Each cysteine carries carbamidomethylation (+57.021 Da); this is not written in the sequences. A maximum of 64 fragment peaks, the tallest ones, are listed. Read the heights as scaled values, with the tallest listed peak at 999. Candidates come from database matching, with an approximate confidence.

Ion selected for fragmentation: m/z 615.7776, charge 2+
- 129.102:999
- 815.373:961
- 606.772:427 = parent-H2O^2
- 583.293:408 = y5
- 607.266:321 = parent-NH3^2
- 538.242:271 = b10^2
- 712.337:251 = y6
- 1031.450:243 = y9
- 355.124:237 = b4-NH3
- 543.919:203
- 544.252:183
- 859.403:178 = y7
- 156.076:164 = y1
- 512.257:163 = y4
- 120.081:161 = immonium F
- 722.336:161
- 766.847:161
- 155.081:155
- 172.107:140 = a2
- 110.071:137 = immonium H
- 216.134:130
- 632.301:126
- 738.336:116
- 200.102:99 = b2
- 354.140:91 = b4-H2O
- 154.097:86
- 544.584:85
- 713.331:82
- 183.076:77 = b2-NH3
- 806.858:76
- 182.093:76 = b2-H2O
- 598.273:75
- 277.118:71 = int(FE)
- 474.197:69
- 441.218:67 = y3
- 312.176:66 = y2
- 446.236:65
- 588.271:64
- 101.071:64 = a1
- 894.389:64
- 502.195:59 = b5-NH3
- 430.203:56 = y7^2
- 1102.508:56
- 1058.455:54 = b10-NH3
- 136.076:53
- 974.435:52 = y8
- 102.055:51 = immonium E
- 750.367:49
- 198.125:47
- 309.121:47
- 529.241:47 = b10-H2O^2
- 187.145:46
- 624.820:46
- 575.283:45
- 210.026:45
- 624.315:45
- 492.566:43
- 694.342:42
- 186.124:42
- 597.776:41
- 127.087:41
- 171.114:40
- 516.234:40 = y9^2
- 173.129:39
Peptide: QAGDFEAAERH (99%)
Mods: none
Chemical formula: C51H75N17O19
Precursor mass error: -1.5 ppm
Protein match: UDP-N-acetylglucosamine--peptide N-acetylglucosaminyltransferase 110 kDa subunit (OGT, O15294)
Measured neutral mass: 1229.541 Da
Termini: one end was not made by the enzyme
Order taken from the database: Q1-A2

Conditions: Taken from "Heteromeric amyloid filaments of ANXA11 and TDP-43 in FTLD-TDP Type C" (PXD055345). Sample organism: Homo sapiens. The sample: material: prefrontal cortex, sarkosyl-insoluble filament extract; clinical group: FTLD-TDP type C; extract: sarkosyl-insoluble, chymotrypsin digest; fraction: 1. Proteolytic enzyme: chymotrypsin. MS/MS on Q Exactive Plus, fragmentation by HCD.